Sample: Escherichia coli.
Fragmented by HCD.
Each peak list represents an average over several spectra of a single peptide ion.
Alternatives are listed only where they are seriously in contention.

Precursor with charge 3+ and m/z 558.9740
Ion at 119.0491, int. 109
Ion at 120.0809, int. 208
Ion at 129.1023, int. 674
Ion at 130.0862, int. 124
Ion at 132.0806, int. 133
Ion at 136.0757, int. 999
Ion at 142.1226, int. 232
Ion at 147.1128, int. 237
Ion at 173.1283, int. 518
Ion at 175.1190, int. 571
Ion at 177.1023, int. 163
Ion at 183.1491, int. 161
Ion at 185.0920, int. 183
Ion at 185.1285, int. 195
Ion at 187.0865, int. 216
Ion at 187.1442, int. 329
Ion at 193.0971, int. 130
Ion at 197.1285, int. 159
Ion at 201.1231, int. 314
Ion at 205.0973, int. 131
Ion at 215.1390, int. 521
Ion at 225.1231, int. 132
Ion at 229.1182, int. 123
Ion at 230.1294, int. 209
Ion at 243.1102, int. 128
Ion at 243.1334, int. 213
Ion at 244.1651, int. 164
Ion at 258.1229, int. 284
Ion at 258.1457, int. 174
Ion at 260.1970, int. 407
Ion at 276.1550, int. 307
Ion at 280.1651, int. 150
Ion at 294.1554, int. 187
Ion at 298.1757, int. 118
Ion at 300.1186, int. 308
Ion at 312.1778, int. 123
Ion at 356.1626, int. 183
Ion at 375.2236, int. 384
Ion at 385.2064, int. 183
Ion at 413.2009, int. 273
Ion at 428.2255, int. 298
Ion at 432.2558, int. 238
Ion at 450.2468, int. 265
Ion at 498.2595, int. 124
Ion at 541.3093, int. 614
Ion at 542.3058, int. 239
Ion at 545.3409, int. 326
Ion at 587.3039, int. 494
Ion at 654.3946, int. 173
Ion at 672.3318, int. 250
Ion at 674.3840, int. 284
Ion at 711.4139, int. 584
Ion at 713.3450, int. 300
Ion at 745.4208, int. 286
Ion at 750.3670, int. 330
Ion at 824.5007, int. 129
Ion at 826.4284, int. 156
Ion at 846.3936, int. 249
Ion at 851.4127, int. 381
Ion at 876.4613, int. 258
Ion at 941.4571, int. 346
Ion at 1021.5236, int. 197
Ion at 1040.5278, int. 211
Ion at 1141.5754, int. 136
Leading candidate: RAAELLGLTYHQFR (high, 99%)
Formula: C76H119N23O20; Calculated monoisotopic mass: 1673.9002 Da; Cleavages seen: 9 of 13; From protein: Psp operon transcriptional activator (pspF, P37344); Position in protein: 304-317; Order not fixed by the main ion series: R1-E4, Q12-F13
Ion assignments: 175.12 = y1; 450.25 = y3; 587.30 = y4; 294.16 = y4++; 750.37 = y5; 851.41 = y6; 1021.52 = y8; 428.23 = b4; 541.31 = b5; 654.39 = b6; 711.41 = b7; 824.50 = b8; 385.21 = internal AAEL; 120.08 = F immonium; 136.08 = Y immonium; 542.31 = b5 M+1